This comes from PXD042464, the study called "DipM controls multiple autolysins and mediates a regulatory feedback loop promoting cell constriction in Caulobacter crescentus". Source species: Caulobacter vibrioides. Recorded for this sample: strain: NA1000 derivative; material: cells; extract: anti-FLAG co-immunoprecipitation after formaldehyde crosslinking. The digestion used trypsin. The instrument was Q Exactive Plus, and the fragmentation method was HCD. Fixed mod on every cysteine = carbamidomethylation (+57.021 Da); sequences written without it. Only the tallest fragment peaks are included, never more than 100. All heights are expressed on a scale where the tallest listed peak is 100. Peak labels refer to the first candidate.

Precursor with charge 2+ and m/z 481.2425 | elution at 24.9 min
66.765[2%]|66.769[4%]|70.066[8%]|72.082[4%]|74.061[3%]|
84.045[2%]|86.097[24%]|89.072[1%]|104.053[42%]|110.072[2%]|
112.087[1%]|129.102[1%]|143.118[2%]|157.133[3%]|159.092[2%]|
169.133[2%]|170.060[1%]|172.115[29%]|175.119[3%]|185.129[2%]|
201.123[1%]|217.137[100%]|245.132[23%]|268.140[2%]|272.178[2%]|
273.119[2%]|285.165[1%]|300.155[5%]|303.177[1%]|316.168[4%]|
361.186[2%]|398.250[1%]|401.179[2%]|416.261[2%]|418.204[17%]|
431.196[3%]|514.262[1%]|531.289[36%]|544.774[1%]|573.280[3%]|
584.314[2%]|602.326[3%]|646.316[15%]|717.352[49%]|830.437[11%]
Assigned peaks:
y3 361.19
y4 418.20
y5 531.29
y6 646.32
y7 717.35
y8 830.44
b2 245.13
b3 316.17
b4 431.20
y2-NH3 273.12
y4-NH3 401.18
y5-NH3 514.26
a2 217.14
internal LA-CO 157.13
internal LA 185.13
internal GAR 285.17
internal LAD 300.16
internal IGAR 398.25
imm(L/I) 86.10
imm(M) 104.05
imm(R-NH3) 112.09
Putative peptide: MLADIGARD (secure)
Bond coverage: 6 of 8
Residues the ladder does not order: A7-D9